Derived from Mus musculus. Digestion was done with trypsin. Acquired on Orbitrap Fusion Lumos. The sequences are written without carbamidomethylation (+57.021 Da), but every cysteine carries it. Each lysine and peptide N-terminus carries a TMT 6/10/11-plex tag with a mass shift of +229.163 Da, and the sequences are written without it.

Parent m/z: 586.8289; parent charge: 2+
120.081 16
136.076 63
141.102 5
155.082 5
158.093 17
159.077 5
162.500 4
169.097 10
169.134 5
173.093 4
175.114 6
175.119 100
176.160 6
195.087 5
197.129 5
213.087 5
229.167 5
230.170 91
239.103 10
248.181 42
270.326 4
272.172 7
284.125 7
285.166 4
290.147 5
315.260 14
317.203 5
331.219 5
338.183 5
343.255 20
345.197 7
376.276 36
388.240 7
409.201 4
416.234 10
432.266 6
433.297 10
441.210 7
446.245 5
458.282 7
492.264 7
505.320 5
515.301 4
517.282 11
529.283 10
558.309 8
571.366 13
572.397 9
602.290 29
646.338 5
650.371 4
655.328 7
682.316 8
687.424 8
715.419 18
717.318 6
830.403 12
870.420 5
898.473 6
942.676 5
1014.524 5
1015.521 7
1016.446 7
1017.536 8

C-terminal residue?
Arginine (R).

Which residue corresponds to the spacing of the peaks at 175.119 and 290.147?
The step is 115.028; aspartate (D) has residue mass 115.027 and matches it.

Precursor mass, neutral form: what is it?
1171.643 Da = 2 × (m/z − 1.00728).

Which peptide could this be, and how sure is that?
#1 IIDGSPADR 0.99

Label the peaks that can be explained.
y1 at 175.119, intact tag at 230.170, y6 at 602.290, b1 at 343.255, b5 at 715.419, y1-NH3 at 158.093, a1 at 315.260, b3 at 571.366, y8 at 830.403, a5 at 687.424, int. PAD at 284.125, y4-NH3 at 441.210, y7 at 717.318, y2 at 290.147

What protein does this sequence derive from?
Membrane-associated guanylate kinase, WW and PDZ domain-containing protein 2 (Magi2, Q9WVQ1), residues 956 to 964 (shared; other genes: 1).

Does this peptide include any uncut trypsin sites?
Count: 0.

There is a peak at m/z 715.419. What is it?
m/z 715.419 is b5: the first 5 residues (IIDGS), charge 1+.